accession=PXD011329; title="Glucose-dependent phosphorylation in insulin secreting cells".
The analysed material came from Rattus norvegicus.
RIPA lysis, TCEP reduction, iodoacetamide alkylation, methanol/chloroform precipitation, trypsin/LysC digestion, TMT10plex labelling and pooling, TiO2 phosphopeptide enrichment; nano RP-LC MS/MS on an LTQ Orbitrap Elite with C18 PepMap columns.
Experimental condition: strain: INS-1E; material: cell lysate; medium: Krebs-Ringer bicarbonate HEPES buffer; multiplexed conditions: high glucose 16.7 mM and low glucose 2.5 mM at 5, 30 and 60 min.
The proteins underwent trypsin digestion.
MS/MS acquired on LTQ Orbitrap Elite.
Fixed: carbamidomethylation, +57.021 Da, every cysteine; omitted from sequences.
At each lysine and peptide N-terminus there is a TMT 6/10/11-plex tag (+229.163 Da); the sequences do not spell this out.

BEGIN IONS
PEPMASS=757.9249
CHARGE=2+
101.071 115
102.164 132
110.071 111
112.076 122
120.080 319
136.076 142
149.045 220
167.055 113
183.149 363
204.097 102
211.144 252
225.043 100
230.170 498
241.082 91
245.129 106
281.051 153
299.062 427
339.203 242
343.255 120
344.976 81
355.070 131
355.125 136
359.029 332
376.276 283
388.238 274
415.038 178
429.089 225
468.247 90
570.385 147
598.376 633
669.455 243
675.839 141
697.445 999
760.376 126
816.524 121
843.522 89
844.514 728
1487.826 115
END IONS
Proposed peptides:
- GTPLVFPLQENA (confidence 0.90)
Mods: only the fixed ones
Monoisotopic mass: 1513.8343 Da
Precursor error: +0.6 ppm
Bond coverage: 5 of 11
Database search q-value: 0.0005
Protein match: Sodium/hydrogen exchanger (Slc9a7, A0ABK0LXD6)
Protein positions: 716-727
Protein's organism: Rattus norvegicus
Identified fragments: immonium Q (101.071), immonium F (120.080), y2 (204.097), whole tag (230.170), int PLQ (339.203), b2 (388.238), int PLQE (468.247), a4 (570.385), b4 (598.376), b5 (697.445), a6 (816.524), b6 (844.514)